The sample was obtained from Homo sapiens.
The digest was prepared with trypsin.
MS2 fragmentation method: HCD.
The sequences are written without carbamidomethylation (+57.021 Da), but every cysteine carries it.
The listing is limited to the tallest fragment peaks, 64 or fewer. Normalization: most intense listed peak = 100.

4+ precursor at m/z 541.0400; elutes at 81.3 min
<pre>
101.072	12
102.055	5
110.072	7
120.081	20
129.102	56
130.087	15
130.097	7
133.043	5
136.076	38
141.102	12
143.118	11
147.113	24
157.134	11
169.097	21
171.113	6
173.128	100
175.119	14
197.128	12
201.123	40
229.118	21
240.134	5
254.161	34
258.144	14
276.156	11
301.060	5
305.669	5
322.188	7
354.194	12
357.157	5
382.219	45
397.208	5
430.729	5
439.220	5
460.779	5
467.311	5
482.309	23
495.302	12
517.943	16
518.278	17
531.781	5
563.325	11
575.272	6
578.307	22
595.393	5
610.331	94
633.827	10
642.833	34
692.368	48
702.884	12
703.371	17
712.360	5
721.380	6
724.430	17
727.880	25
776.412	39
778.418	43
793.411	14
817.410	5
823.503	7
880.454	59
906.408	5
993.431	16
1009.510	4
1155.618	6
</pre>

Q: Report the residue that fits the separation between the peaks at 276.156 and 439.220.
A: A difference of 163.064 is observed; it matches tyrosine (Y), residue mass 163.063.

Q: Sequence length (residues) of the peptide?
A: Its length is 18 residues.

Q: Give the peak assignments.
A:
m/z 147.113: y1 +K
m/z 276.156: y2 +E
m/z 439.220: y3 +Y
m/z 1155.618: y9
m/z 578.307: y9^2+
m/z 642.833: y10^2+ +E
m/z 692.368: y11^2+ +V
m/z 727.880: y12^2+ +A
m/z 776.412: y13^2+ +P
m/z 517.943: y13^3+
m/z 254.161: b2 +RP
m/z 382.219: b3 +Q
m/z 495.302: b4 +I
m/z 610.331: b5 +D
m/z 305.669: b5^2+
m/z 354.194: b6^2+ +P
m/z 778.418: b7 +A
m/z 129.102: y1-H2O
m/z 130.087: y1-NH3
m/z 258.144: y2-H2O
m/z 633.827: y10-H2O^2+
m/z 430.729: b8-NH3^2+
m/z 467.311: a4
m/z 141.102: int(PA-CO)
m/z 143.118: int(AV-CO)
m/z 169.097: int(PA)
m/z 171.113: int(AV)
m/z 201.123: int(ID-CO)
m/z 229.118: int(ID)
m/z 397.208: int(IDPA)
m/z 101.072: Q immonium
m/z 102.055: E immonium
m/z 120.081: F immonium
m/z 136.076: Y immonium
m/z 518.278: y13^3+ isotope

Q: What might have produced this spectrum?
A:
1. RPQIDPAVEGFIRDKYEK, high, 99%

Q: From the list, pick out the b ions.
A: b2, b3, b4, b5, b6 and b7.

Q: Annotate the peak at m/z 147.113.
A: m/z 147.113 is y1: the last residue (K), charge 1+.

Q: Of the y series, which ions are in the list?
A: y1, y2, y3, y9, y10, y11, y12 and y13.